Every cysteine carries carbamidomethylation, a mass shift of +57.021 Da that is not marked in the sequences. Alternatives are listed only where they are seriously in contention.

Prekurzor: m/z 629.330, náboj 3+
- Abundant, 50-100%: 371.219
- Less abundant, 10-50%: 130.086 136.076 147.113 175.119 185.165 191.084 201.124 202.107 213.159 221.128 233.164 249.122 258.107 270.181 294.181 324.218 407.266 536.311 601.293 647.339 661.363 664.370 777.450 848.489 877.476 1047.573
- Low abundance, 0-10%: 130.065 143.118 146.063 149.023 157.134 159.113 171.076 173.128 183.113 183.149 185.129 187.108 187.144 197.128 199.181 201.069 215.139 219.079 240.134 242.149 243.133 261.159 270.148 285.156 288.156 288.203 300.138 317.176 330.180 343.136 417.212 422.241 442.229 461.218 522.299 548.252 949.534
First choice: MSVTFIGNSTAIQELFK [secure]
Modified residues: none
Chemical formula: C85H136N20O26S
Calculated mass: 1884.9655 Da
Intensity explained: 29%
Measured neutral mass: 1884.968 Da
Residues whose order the peaks leave open: M1-S2, V3-S9
Ions assigned: 147.113 (y_1) | 294.181 (y_2) | 407.266 (y_3) | 536.311 (y_4) | 664.370 (y_5) | 777.450 (y_6) | 848.489 (y_7) | 949.534 (y_8) | 219.079 (b_2) | 130.086 (y_1-17) | 647.339 (y_5-17) | 201.069 (b_2-18) | 300.138 (b_3-18) | 548.252 (b_5-18) | 191.084 (a_2) | 285.156 (IGN internal) | 288.156 (SVT internal) | 442.229 (AIQE internal)

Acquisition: This sample is of Schistosoma mansoni origin. Digested with trypsin.